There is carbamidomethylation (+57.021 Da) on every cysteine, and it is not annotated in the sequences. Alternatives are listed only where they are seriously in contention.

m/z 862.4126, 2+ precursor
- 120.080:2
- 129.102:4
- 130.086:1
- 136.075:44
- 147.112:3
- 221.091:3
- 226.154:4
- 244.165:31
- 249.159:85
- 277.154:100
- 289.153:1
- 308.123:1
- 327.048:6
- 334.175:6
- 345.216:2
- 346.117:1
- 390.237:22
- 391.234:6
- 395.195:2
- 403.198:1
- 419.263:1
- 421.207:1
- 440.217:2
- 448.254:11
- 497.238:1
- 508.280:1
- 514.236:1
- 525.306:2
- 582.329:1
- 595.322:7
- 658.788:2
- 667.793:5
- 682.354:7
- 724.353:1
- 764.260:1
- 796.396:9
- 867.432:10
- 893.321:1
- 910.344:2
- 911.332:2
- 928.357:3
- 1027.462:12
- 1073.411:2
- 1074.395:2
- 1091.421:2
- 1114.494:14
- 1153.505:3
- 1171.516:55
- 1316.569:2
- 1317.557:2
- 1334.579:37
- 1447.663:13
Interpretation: LYLYGSCANSFGFPK
Match confidence: very strong, 99%
Molecular formula: C81H114N18O22S
Theoretical neutral mass: 1722.8076 Da
Precursor mass error: +1.8 ppm
Cleavages seen: 13 of 14
Precursor neutral mass: 1722.811 Da
Explained peaks: {"147.11": "y1", "244.17": "y2", "391.23": "y3", "448.25": "y4", "595.32": "y5", "682.35": "y6", "796.40": "y7", "867.43": "y8", "1027.46": "y9", "514.24": "y9(2+)", "1114.49": "y10", "1171.52": "y11", "1334.58": "y12", "667.79": "y12(2+)", "1447.66": "y13", "277.15": "b2", "390.24": "b3", "129.10": "y1-18", "130.09": "y1-17", "226.15": "y2-18", "1153.51": "y11-18", "1317.56": "y12-17", "658.79": "y12-18(2+)", "1316.57": "b12-17", "249.16": "a2", "221.09": "internal YG", "308.12": "internal YGS", "334.18": "internal LYG", "346.12": "internal CAN", "421.21": "internal LYGS", "440.22": "internal YLY", "497.24": "internal YLYG", "120.08": "immonium F", "136.08": "immonium Y"}

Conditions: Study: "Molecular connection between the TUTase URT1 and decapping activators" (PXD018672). The sample material stems from Arabidopsis thaliana. Proteins were proteolysed with trypsin.